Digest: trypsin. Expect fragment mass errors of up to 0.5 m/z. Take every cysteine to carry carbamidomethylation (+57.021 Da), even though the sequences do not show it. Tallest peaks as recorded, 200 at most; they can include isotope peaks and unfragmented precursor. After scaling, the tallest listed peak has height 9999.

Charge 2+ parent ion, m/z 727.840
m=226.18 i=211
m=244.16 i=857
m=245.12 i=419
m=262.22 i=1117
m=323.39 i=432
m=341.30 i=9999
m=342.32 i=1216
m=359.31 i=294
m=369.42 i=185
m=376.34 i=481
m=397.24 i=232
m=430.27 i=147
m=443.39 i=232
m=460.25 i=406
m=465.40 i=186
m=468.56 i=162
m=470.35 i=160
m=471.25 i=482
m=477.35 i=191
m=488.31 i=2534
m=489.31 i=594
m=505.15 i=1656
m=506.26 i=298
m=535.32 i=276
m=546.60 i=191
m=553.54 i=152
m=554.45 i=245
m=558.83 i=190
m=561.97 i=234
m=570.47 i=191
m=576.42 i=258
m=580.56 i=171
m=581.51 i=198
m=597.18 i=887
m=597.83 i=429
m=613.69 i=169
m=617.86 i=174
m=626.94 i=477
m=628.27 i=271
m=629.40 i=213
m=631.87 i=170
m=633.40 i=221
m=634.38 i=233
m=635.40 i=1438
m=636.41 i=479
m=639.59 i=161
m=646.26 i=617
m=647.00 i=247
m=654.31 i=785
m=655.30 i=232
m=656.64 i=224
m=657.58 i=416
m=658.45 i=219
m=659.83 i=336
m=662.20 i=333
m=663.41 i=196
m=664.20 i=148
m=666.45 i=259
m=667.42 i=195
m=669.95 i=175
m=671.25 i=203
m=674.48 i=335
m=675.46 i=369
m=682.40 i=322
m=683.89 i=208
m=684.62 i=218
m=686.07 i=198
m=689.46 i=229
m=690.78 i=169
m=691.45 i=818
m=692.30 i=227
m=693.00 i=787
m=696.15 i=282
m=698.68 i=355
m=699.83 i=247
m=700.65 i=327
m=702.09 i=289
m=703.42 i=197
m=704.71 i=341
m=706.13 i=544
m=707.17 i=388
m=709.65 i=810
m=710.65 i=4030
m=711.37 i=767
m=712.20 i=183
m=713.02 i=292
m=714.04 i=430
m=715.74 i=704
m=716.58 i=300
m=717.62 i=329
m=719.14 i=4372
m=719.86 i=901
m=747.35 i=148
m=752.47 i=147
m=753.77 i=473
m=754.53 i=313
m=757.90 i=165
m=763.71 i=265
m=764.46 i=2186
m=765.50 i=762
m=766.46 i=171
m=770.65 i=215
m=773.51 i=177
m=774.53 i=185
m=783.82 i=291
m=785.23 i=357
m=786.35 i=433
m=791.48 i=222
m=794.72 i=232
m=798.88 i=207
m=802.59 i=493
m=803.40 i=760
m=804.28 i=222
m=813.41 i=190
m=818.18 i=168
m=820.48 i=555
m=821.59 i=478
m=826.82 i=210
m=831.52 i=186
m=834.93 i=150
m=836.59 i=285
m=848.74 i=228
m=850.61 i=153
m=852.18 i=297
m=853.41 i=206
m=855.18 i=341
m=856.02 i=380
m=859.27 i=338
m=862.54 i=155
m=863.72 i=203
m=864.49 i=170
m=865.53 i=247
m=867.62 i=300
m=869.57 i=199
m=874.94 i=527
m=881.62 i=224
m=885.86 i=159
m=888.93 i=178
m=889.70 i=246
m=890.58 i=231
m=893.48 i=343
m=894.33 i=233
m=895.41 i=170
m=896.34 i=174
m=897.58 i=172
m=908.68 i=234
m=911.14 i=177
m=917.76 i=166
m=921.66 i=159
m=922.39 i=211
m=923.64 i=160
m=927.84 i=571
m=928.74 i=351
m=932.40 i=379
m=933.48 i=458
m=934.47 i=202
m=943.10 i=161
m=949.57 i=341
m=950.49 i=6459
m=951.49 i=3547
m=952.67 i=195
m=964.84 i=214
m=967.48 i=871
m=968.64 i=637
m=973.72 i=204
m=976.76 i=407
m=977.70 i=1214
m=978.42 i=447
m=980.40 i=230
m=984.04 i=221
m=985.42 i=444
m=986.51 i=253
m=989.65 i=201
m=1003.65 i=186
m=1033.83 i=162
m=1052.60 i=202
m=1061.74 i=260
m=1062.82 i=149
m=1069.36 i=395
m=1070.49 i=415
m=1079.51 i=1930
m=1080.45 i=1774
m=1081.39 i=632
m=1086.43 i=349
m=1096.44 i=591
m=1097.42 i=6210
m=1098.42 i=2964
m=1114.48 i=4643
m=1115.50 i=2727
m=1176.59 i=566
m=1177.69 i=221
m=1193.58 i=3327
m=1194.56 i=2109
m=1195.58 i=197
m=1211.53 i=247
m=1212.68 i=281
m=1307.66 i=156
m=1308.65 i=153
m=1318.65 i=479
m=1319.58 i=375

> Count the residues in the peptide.
A total of 11 residues.

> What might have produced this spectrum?
FNNEWEFFPPK, confident, 99%

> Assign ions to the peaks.
341.30	y3
488.31	y4
635.40	y5
764.46	y6
950.49	y7
1079.51	y8
1193.58	y9
597.18	y9^2
262.22	b2
505.15	b4
691.45	b5
967.48	b7
1114.48	b8
1211.53	b9
226.18	y2-H2O
471.25	y4-NH3
933.48	y7-NH3
1176.59	y9-NH3
1096.44	b8-H2O
1097.42	b8-NH3
244.16	y2 or b2-H2O
719.14	p-H2O^2
489.31	y4 isotope
506.26	b4 isotope
636.41	y5 isotope
692.30	b5 isotope
765.50	y6 isotope
934.47	y7-NH3 isotope
951.49	y7 isotope
968.64	b7 isotope
1098.42	b8-NH3 isotope
1115.50	b8 isotope
1177.69	y9-NH3 isotope
1194.56	y9 isotope